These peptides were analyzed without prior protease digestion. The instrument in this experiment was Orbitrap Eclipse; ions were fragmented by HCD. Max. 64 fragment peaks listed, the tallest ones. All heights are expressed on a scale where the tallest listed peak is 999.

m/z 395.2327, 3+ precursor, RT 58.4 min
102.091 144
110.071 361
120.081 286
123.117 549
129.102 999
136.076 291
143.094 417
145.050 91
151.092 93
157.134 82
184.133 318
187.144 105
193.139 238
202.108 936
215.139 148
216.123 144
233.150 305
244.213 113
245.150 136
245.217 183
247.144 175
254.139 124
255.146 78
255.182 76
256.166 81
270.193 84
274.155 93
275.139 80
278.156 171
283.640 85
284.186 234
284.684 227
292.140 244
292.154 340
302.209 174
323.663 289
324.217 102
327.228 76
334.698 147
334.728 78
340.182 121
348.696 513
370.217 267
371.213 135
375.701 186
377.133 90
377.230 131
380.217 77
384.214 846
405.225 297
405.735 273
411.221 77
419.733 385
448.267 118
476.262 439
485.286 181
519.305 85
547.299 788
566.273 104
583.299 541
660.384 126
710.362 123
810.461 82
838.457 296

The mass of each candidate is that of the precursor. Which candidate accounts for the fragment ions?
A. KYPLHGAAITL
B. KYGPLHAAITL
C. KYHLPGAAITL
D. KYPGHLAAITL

D
Totals of matched b and y ions: 5 for A, 5 for B, 5 for C and 7 for D.

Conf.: 99%
Fragment matches:
233.15,y2
583.30,b5
292.15,b5^2+
348.70,b6^2+
384.21,b7^2+
838.46,b8
419.73,b8^2+
215.14,y2-H2O
274.16,b2-H2O
275.14,b2-NH3
371.21,b3-H2O
566.27,b5-NH3
283.64,b5-NH3^2+
340.18,b6-NH3^2+
375.70,b7-NH3^2+
411.22,b8-NH3^2+
810.46,a8
256.17,int(LAA)
292.14,int(PGH)
405.23,int(PGHL)
476.26,int(PGHLA)
547.30,int(PGHLAA)
110.07,imm. H
136.08,imm. Y